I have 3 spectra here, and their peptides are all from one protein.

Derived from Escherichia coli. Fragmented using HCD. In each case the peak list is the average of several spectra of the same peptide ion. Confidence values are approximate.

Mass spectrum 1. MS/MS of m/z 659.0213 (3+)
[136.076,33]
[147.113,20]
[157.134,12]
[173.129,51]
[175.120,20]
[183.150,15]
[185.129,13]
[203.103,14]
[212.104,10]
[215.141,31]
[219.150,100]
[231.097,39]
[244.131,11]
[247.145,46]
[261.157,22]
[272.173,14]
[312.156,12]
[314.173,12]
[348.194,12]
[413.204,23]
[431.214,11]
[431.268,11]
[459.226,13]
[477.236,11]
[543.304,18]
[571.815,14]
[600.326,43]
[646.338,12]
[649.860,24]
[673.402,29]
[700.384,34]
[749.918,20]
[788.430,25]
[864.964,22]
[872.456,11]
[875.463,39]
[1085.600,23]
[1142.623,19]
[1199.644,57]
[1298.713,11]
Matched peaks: 147.113 -> y1 +K | 261.157 -> y2 +N | 431.268 -> y4 +GI | 673.402 -> y6 +NK | 788.430 -> y7 +N[+0.9840] | 875.463 -> y8 +S | 1085.600 -> y10 +PL | 543.304 -> y10++ | 1142.623 -> y11 +G | 571.815 -> y11++ | 1199.644 -> y12 +G | 600.326 -> y12++ | 1298.713 -> y13 +V | 649.860 -> y13++ | 700.384 -> y14++ +T | 749.918 -> y15++ +V | 864.964 -> y17++ +TE | 247.145 -> b2 +VF | 348.194 -> b3 +T | 477.236 -> b4 +E | 244.131 -> y2-NH3 | 459.226 -> b4-H2O | 872.456 -> b9-H2O | 219.150 -> a2 | 203.103 -> internal TE-CO | 212.104 -> internal GGP | 231.097 -> internal TE | 413.204 -> internal PLSN[+0.9840] | 431.214 -> internal TEVT
Possible identities:
1. VFTEVTVGGPLSN[+0.9840]NKGINK (90%)
2. VFTEVTVGGPLSNN[+0.9840]KGINK (5%)

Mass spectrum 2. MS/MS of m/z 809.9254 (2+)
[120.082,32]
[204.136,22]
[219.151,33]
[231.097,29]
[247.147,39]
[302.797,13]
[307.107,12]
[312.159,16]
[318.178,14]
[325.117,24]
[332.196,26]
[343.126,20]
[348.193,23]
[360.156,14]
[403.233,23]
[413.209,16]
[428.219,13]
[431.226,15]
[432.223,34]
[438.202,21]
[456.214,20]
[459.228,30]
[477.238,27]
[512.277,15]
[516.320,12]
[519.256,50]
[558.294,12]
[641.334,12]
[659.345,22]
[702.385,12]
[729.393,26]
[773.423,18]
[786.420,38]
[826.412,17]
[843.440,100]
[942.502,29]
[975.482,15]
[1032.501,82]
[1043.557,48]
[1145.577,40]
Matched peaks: 204.136 -> y2 +KG | 318.178 -> y3 +N | 432.223 -> y4 +N | 519.256 -> y5 +S | 729.393 -> y7 +PL | 786.420 -> y8 +G | 843.440 -> y9 +G | 942.502 -> y10 +V | 1043.557 -> y11 +T | 247.147 -> b2 +VF | 348.193 -> b3 +T | 477.238 -> b4 +E | 826.412 -> y9-NH3 | 459.228 -> b4-H2O | 558.294 -> b5-H2O | 659.345 -> b6-H2O | 219.151 -> a2 | 231.097 -> internal TE | 120.082 -> immonium F
Possible identities:
1. VFTEVTVGGPLSNNKG (99%)

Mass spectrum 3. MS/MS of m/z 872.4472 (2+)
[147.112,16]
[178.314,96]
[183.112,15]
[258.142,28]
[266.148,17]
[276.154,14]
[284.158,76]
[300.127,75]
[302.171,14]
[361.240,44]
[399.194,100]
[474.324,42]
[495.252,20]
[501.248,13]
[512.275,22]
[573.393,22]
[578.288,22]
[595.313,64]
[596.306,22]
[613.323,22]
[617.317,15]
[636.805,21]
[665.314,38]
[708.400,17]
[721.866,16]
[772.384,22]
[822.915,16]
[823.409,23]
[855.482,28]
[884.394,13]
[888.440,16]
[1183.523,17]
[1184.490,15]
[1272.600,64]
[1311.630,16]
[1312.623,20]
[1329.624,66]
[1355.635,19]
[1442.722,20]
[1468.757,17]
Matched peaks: 147.112 -> y1 +K | 276.154 -> y2 +E | 617.317 -> y5 +NNL | 888.440 -> y7 +RD | 1272.600 -> y11 | 636.805 -> y11++ | 1329.624 -> y12 +G | 665.314 -> y12++ | 1442.722 -> y13 +L | 721.866 -> y13++ | 772.384 -> y14++ +T | 822.915 -> y15++ +T | 302.171 -> b3 +VTT | 1355.635 -> b13 | 1468.757 -> b14 +L | 258.142 -> y2-H2O | 1311.630 -> y12-H2O | 1312.623 -> y12-NH3 | 183.112 -> b2-H2O | 284.158 -> b3-H2O | 823.409 -> y15++ 13C
Possible identities:
1. VTTLGPATDRDNNLEK (99%)

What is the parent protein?
Pyruvate kinase II (pykA, P21599).

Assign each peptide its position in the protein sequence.
VTTLGPATDRDNNLEK (11-26), VFTEVTVGGPLSNNKG (146-161), VFTEVTVGGPLSNNKGINK (146-164).

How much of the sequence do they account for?
Coverage: 35 of 480 residues, 7%.